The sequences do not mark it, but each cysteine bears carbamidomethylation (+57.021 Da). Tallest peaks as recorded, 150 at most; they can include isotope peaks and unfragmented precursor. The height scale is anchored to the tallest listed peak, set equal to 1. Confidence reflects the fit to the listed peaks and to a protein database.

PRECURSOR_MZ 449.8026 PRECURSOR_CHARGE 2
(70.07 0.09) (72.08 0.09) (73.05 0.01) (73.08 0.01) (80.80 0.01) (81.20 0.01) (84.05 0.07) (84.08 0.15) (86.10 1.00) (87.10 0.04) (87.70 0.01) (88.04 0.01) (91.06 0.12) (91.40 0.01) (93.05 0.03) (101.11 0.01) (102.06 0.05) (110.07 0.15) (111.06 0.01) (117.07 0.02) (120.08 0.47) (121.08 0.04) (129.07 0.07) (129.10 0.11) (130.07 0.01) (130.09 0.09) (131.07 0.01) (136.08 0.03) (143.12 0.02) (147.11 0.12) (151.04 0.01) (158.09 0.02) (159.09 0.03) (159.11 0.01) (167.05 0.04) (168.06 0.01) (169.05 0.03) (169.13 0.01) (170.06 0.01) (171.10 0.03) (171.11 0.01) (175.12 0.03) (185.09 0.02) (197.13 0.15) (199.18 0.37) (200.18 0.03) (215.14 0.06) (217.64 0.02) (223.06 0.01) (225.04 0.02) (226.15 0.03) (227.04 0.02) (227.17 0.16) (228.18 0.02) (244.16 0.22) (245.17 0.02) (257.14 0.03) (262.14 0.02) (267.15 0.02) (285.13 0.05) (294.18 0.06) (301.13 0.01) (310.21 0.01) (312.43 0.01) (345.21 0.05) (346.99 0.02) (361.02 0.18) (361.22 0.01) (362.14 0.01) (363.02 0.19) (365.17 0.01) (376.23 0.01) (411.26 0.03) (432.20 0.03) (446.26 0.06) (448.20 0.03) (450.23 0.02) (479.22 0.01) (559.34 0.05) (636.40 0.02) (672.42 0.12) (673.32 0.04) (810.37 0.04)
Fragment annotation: 147.11 is y1 +K; 244.16 is y2 +P; 345.21 is y3 +T; 446.26 is y4 +T; 559.34 is y5 +I; 672.42 is y6 +L; 227.17 is b2 +LL; 129.10 is y1-H2O; 130.09 is y1-NH3; 226.15 is y2-H2O; 199.18 is a2; 197.13 is internal IT-H2O; 215.14 is internal IT; 70.07 is imm(P); 84.08 is imm(K-NH3); 86.10 is imm(L/I); 101.11 is imm(K); 87.10 is imm(L/I) iso1; 200.18 is a2 iso1; 228.18 is b2 iso1; 245.17 is y2 iso1
Peptide: LLLITTPK (prob. 99%)
Mods: none | Theoretical neutral mass: 897.5899 Da | Bonds covered: 6 of 7 | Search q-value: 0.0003 | Protein: Coiled-coil domain-containing protein 80 (Ccdc80, Q6QD51) | Residues: 624-631 | Taxon: Rattus norvegicus | Measured neutral mass: 897.591 Da | Stretches of unproven order: none

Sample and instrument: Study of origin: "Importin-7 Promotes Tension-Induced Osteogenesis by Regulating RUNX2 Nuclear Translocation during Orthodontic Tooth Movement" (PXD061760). Sample: Rattus norvegicus. Sample conditions: material: bone marrow mesenchymal stem cells (lysate); pull-down: anti-IPO7 antibody; extract: immunoprecipitate. The digesting enzyme was trypsin. Data were collected on Q Exactive. Peaks come from MaxQuant's processed lists, in which most multiply charged fragments are given as 1+.